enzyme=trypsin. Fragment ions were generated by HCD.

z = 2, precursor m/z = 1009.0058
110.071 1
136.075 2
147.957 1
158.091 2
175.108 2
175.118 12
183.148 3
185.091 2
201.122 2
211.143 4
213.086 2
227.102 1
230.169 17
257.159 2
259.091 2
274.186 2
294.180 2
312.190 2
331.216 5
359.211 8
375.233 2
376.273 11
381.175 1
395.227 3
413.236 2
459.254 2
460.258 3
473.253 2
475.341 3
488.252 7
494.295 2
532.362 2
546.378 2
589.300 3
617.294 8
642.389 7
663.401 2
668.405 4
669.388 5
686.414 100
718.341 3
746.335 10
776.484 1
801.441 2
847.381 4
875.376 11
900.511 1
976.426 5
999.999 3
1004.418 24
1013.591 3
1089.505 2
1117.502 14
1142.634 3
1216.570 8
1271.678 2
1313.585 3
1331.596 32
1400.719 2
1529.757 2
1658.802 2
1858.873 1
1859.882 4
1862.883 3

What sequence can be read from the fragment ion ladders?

Precursor (2+) at m/z 1009.0058: neutral mass 2015.997 Da.

y ladder (C-terminus first), start = water + proton (19.018):
y1 175.118: +156.100 = R
y2 274.186: +99.068 = V
y3 375.233: +101.047 = T
y(n) 686.414: +311.181 = a gap (residues unknown)
y(n) 801.441: +115.027 = D
y(n) 900.511: +99.070 = V
y(n) 1013.591: +113.080 = L/I
y(n) 1142.634: +129.043 = E
y(n) 1271.678: +129.044 = E
y(n) 1400.719: +129.041 = E
y(n) 1529.757: +129.038 = E
y(n) 1658.802: +129.045 = E
MH+ exceeds the last y ion by 358.20, corresponding to E with the terminal +229.16

b series, reading in from the N-terminus, initial value a proton (1.007):
b1 359.211: +358.204 = E with the terminal +229.16
b2 488.252: +129.041 = E
b3 617.294: +129.042 = E
b4 746.335: +129.041 = E
b5 875.376: +129.041 = E
b6 1004.418: +129.042 = E
b7 1117.502: +113.084 = L/I
b8 1216.570: +99.068 = V
b9 1331.596: +115.026 = D

What the steps support is [TMT6plex]-EEEEEELVD<311.181>TVR; they leave the rest open. Each L may be isoleucine.

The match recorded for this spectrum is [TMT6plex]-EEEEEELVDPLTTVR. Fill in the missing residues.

311.181 Da is PLT, whose residues add up to 311.185.
Peptide mass: 2016.010 Da (calculated).

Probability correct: 99%
Fragment ions: y1 (175.118); y2 (274.186); y3 (375.233); y6 (686.414); y7 (801.441); y8 (900.511); y9 (1013.591); y10 (1142.634); y11 (1271.678); y12 (1400.719); y13 (1529.757); y14 (1658.802); b1 (359.211); b2 (488.252); b3 (617.294); b4 (746.335); b5 (875.376); b6 (1004.418); b7 (1117.502); b8 (1216.570); b9 (1331.596); y1-17 (158.091); y2-17 (257.159); y4-17 (459.254); y6-18 (668.405); y6-17 (669.388); b9-18 (1313.585); a1 (331.216); a2 (460.258); a3 (589.300); a4 (718.341); a5 (847.381); a6 (976.426); a7 (1089.505); p-18(2+) (999.999); internal PL-28 (183.148); internal DP-28 (185.091); internal TV (201.122); internal PL (211.143); internal DP (213.086); internal EE (259.091); internal PLT-18 (294.180); internal PLT (312.190); internal PLTT (413.236); cleaved tag (230.169)